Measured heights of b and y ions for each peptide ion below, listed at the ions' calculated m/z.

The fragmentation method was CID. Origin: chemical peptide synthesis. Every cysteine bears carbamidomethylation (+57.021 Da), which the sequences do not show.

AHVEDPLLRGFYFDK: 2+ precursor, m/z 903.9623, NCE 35
BEGIN PEAKS
262.14, 1% [y2]
308.17, 17% [b3]
409.21, 8% [y3]
437.21, 8% [b4]
438.23, 3% [b8(2+)]
516.29, 1% [b9(2+)]
523.28, 1% [y8(2+)]
544.80, 1% [b10(2+)]
552.24, 65% [b5]
572.27, 8% [y4]
618.33, 5% [b11(2+)]
628.35, 8% [y10(2+)]
649.29, 1% [b6]
685.86, 2% [y11(2+)]
699.86, 4% [b12(2+)]
719.34, 3% [y5]
750.38, 1% [y12(2+)]
762.38, 3% [b7]
773.40, 15% [b13(2+)]
776.36, 9% [y6]
799.91, 29% [y13(2+)]
830.91, 64% [b14(2+)]
868.44, 11% [y14(2+)]
875.46, 12% [b8]
932.46, 7% [y7]
1031.56, 8% [b9]
1045.55, 3% [y8]
1088.58, 1% [b10]
1158.63, 1% [y9]
1235.65, 11% [b11]
1255.68, 100% [y10]
1370.71, 12% [y11]
1398.72, 8% [b12]
1499.75, 10% [y12]
1545.78, 4% [b13]
1598.82, 6% [y13]
1660.81, 3% [b14]
END PEAKS

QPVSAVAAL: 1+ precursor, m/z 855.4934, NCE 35
BEGIN PEAKS
274.18, 1% [y3]
325.19, 5% [b3]
373.24, 2% [y4]
412.22, 2% [b4]
444.28, 1% [y5]
483.26, 8% [b5]
531.31, 5% [y6]
582.32, 40% [b6]
630.38, 1% [y7]
653.36, 51% [b7]
724.40, 100% [b8]
727.43, 2% [y8]
END PEAKS

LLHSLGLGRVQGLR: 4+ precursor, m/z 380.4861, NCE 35
BEGIN PEAKS
173.12, 3% [y3(2+)]
175.12, 1% [y1]
226.14, 1% [b4(2+)]
227.18, 1% [b2]
262.50, 1% [y7(3+)]
282.68, 5% [b5(2+)]
286.68, 1% [y5(2+)]
288.20, 3% [y2]
300.19, 12% [y8(3+)]
311.19, 2% [b6(2+)]
319.20, 5% [y9(3+)]
345.22, 7% [y3]
349.55, 1% [b10(3+)]
356.89, 1% [y10(3+)]
364.23, 5% [b3]
364.73, 5% [y6(2+)]
367.73, 4% [b7(2+)]
385.90, 1% [y11(3+)]
392.24, 1% [b11(3+)]
393.24, 94% [y7(2+)]
396.24, 1% [b8(2+)]
411.25, 1% [b12(3+)]
431.59, 21% [y12(3+)]
448.94, 1% [b13(3+)]
449.78, 29% [y8(2+)]
451.27, 7% [b4]
469.28, 55% [y13(3+)]
473.28, 1% [y4]
474.29, 1% [b9(2+)]
478.29, 100% [y9(2+)]
523.83, 1% [b10(2+)]
534.84, 4% [y10(2+)]
564.35, 5% [b5]
572.35, 1% [y5]
578.35, 10% [y11(2+)]
587.86, 1% [b11(2+)]
621.37, 14% [b6]
646.88, 1% [y12(2+)]
672.91, 1% [b13(2+)]
734.46, 1% [b7]
791.48, 1% [b8]
1046.65, 1% [b10]
END PEAKS

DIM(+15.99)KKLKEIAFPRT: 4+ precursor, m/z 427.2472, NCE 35
BEGIN PEAKS
120.07, 1% [y1]
138.59, 1% [y2(2+)]
187.11, 7% [y3(2+)]
211.45, 1% [b5(3+)]
229.12, 3% [b2]
249.15, 1% [b6(3+)]
252.63, 1% [b4(2+)]
260.65, 5% [y4(2+)]
276.17, 2% [y2]
296.17, 1% [y5(2+)]
316.68, 1% [b5(2+)]
321.19, 1% [y8(3+)]
334.86, 1% [b8(3+)]
352.71, 1% [y6(2+)]
372.55, 3% [b9(3+)]
373.22, 100% [b6(2+)]
373.22, 100% [y3]
376.15, 2% [b3]
396.23, 11% [b10(3+)]
401.58, 1% [y10(3+)]
444.28, 2% [y11(3+)]
445.26, 37% [b11(3+)]
477.61, 1% [b12(3+)]
481.28, 2% [y8(2+)]
501.79, 2% [b8(2+)]
520.29, 21% [y4]
529.64, 3% [b13(3+)]
530.98, 4% [y13(3+)]
537.82, 3% [y9(2+)]
558.33, 14% [b9(2+)]
591.32, 4% [y5]
593.85, 30% [b10(2+)]
601.87, 1% [y10(2+)]
632.34, 5% [b5]
667.38, 9% [b11(2+)]
704.41, 1% [y6]
739.43, 1% [y12(2+)]
745.43, 1% [b6]
833.45, 1% [y7]
873.52, 1% [b7]
1002.57, 1% [b8]
END PEAKS

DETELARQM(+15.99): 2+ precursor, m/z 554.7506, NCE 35
BEGIN PEAKS
166.05, 4% [y1]
245.08, 19% [b2]
261.13, 1% [y4(2+)]
294.11, 21% [y2]
346.12, 13% [b3]
382.19, 1% [y6(2+)]
408.20, 1% [b7(2+)]
432.72, 47% [y7(2+)]
450.21, 95% [y3]
472.23, 2% [b8(2+)]
475.17, 22% [b4]
497.24, 2% [y8(2+)]
521.25, 100% [y4]
588.25, 41% [b5]
634.33, 56% [y5]
659.29, 53% [b6]
763.38, 25% [y6]
815.39, 52% [b7]
864.42, 27% [y7]
943.45, 26% [b8]
END PEAKS

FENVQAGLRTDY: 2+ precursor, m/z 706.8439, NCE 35
BEGIN PEAKS
277.12, 14% [b2]
297.11, 5% [y2]
391.16, 19% [b3]
398.16, 9% [y3]
398.20, 9% [y7(2+)]
462.23, 21% [y8(2+)]
490.23, 22% [b4]
508.27, 11% [b9(2+)]
511.77, 1% [y9(2+)]
554.26, 67% [y4]
558.79, 4% [b10(2+)]
568.79, 6% [y10(2+)]
616.31, 100% [b11(2+)]
618.29, 16% [b5]
633.31, 1% [y11(2+)]
667.34, 13% [y5]
689.33, 30% [b6]
724.36, 70% [y6]
746.35, 4% [b7]
795.40, 70% [y7]
859.43, 24% [b8]
923.46, 71% [y8]
1015.53, 37% [b9]
1022.53, 14% [y9]
1116.58, 11% [b10]
1136.57, 25% [y10]
1231.61, 3% [b11]
1265.61, 1% [y11]
END PEAKS

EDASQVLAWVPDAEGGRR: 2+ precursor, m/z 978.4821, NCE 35
BEGIN PEAKS
316.11, 1% [b3]
331.22, 1% [y2]
388.24, 1% [y3]
445.26, 4% [y4]
531.20, 1% [b5]
574.31, 1% [y5]
607.31, 2% [y11(2+)]
630.27, 2% [b6]
645.34, 30% [y6]
663.85, 1% [y12(2+)]
713.38, 2% [y13(2+)]
743.36, 2% [b7]
760.37, 1% [y7]
777.41, 2% [y14(2+)]
814.39, 4% [b8]
856.45, 100% [y16(2+)]
857.42, 33% [y8]
891.43, 1% [b17(2+)]
913.96, 5% [y17(2+)]
956.49, 5% [y9]
1000.47, 5% [b9]
1099.54, 8% [b10]
1142.57, 2% [y10]
1196.59, 3% [b11]
1213.61, 2% [y11]
1311.62, 3% [b12]
1326.69, 2% [y12]
1382.66, 1% [b13]
1425.76, 1% [y13]
1511.70, 1% [b14]
1568.72, 1% [b15]
1625.74, 1% [b16]
1640.85, 1% [y15]
1711.89, 1% [y16]
1781.85, 1% [b17]
1826.91, 1% [y17]
END PEAKS

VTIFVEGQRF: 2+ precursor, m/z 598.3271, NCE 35
BEGIN PEAKS
201.12, 4% [b2]
314.21, 3% [b3]
322.19, 11% [y2]
368.19, 1% [y6(2+)]
441.73, 2% [y7(2+)]
450.25, 8% [y3]
461.28, 15% [b4]
498.27, 24% [y8(2+)]
507.27, 62% [y4]
515.79, 100% [b9(2+)]
548.79, 3% [y9(2+)]
560.34, 15% [b5]
636.31, 54% [y5]
689.39, 13% [b6]
735.38, 35% [y6]
746.41, 3% [b7]
874.47, 7% [b8]
882.45, 40% [y7]
995.53, 13% [y8]
1030.57, 7% [b9]
1096.58, 1% [y9]
END PEAKS

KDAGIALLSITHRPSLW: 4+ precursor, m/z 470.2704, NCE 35
BEGIN PEAKS
158.09, 1% [b3(2+)]
205.10, 4% [y1]
243.14, 1% [b5(2+)]
244.13, 1% [b2]
265.81, 1% [y6(3+)]
278.66, 8% [b6(2+)]
315.17, 1% [b3]
318.18, 1% [y2]
335.20, 12% [b7(2+)]
337.19, 2% [y8(3+)]
366.20, 1% [y9(3+)]
372.19, 4% [b4]
391.74, 12% [b8(2+)]
398.22, 2% [y6(2+)]
407.57, 1% [b12(3+)]
441.59, 12% [y11(3+)]
448.74, 3% [y7(2+)]
459.61, 4% [b13(3+)]
485.27, 21% [b5]
491.80, 1% [b10(2+)]
491.96, 1% [b14(3+)]
502.27, 1% [y4]
505.28, 5% [y8(2+)]
520.97, 1% [b15(3+)]
542.32, 1% [b11(2+)]
545.65, 1% [y15(3+)]
548.80, 43% [y9(2+)]
556.31, 32% [b6]
558.66, 17% [b16(3+)]
583.99, 5% [y16(3+)]
605.34, 100% [y10(2+)]
610.85, 1% [b12(2+)]
658.37, 1% [y5]
661.88, 44% [y11(2+)]
669.39, 17% [b7]
688.90, 2% [b13(2+)]
697.40, 16% [y12(2+)]
737.43, 1% [b14(2+)]
782.45, 1% [y14(2+)]
782.48, 1% [b8]
795.43, 1% [y6]
869.51, 1% [b9]
875.49, 1% [y16(2+)]
896.47, 1% [y7]
1009.56, 1% [y8]
END PEAKS

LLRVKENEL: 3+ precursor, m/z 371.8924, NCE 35
BEGIN PEAKS
132.10, 6% [y1]
192.14, 1% [b3(2+)]
227.18, 2% [b2]
241.68, 1% [b4(2+)]
261.14, 1% [y2]
305.72, 1% [b5(2+)]
316.67, 1% [y5(2+)]
366.20, 2% [y6(2+)]
375.19, 1% [y3]
383.28, 1% [b3]
427.27, 2% [b7(2+)]
444.25, 3% [y7(2+)]
482.34, 1% [b4]
491.79, 100% [b8(2+)]
500.79, 8% [y8(2+)]
504.23, 1% [y4]
610.44, 1% [b5]
632.33, 1% [y5]
731.39, 1% [y6]
739.48, 1% [b6]
853.53, 1% [b7]
END PEAKS

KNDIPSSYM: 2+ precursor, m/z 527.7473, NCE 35
BEGIN PEAKS
150.06, 1% [y1]
236.13, 1% [b4(2+)]
243.15, 1% [b2]
284.66, 1% [b5(2+)]
313.12, 8% [y2]
328.17, 1% [b6(2+)]
358.17, 1% [b3]
371.69, 1% [b7(2+)]
400.15, 1% [y3]
453.22, 9% [b8(2+)]
471.26, 89% [b4]
487.19, 2% [y4]
568.31, 2% [b5]
584.24, 100% [y5]
655.34, 3% [b6]
697.32, 1% [y6]
742.37, 10% [b7]
812.35, 1% [y7]
905.44, 20% [b8]
926.39, 1% [y8]
END PEAKS